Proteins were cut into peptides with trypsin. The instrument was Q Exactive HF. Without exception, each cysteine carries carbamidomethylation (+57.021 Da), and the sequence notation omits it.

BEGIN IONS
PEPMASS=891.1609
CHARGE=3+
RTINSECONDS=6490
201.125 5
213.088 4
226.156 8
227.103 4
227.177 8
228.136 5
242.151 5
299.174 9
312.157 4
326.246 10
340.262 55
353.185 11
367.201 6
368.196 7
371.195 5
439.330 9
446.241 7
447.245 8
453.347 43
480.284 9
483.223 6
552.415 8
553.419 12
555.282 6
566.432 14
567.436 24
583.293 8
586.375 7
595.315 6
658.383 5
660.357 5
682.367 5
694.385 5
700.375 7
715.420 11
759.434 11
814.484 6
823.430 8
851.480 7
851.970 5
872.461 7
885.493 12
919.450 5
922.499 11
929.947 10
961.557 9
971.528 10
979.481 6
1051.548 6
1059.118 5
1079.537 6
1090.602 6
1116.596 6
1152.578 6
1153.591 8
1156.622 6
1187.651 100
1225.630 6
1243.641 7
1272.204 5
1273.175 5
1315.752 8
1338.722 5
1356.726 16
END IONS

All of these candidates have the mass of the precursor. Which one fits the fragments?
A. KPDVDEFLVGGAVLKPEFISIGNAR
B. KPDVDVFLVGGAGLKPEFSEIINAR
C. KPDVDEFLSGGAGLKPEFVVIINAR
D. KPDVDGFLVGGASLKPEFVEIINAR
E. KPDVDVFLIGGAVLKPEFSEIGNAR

It is D, KPDVDGFLVGGASLKPEFVEIINAR. Matched b and y ions stand at 6 for A, 7 for B, 6 for C, 17 for D and 5 for E.

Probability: 0.99
Ions assigned: {"b2": 226.156, "int(INA)": 299.174, "int(PDV)": 312.157, "b5": 555.282, "y5": 586.375, "y11^2": 658.383, "y6": 715.420, "y7": 814.484, "b8": 872.461, "precursor-NH3^3": 885.493, "y8": 961.557, "b9": 971.528, "y20^2": 1059.118, "y9": 1090.602, "y21^2": 1116.596, "b12": 1156.622, "y10": 1187.651, "b13-H2O": 1225.630, "b13": 1243.641, "y24^2": 1272.204, "y11": 1315.752, "b14-H2O": 1338.722, "b14": 1356.726}